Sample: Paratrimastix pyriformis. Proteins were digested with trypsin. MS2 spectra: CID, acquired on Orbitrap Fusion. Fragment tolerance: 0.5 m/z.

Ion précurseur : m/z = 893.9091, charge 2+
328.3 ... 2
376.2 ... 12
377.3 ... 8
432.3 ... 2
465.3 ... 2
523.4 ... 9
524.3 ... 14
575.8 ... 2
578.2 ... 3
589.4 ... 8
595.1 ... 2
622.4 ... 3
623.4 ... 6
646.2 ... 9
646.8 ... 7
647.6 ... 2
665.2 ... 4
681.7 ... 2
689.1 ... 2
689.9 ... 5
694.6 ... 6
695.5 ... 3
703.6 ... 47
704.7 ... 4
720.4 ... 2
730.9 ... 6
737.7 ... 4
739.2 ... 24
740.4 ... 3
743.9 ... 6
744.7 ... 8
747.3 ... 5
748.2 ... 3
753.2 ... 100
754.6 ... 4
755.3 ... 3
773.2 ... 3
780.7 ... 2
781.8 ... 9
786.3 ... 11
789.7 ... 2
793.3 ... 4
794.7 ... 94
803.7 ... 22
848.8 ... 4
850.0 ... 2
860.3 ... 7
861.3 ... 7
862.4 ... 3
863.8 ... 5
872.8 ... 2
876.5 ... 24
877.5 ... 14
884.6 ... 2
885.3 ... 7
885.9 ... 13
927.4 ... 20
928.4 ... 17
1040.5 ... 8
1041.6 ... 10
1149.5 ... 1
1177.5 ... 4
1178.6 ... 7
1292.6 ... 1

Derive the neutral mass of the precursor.
It comes to 1785.804 Da, via (m/z − 1.00728) × 2.

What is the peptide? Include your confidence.
(+229.16)-MAYC(+57.02)GDLHNNVTY (firm)

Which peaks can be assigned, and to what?
432.3 → b2
589.4 → b8++
703.6 → b10++
747.3 → y6
748.2 → y6 isotope
753.2 → b11++
755.3 → b4
927.4 → b6
1040.5 → b7
1177.5 → b8

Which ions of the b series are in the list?
b2, b4, b6, b7, b8, b10 and b11.

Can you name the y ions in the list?
y6.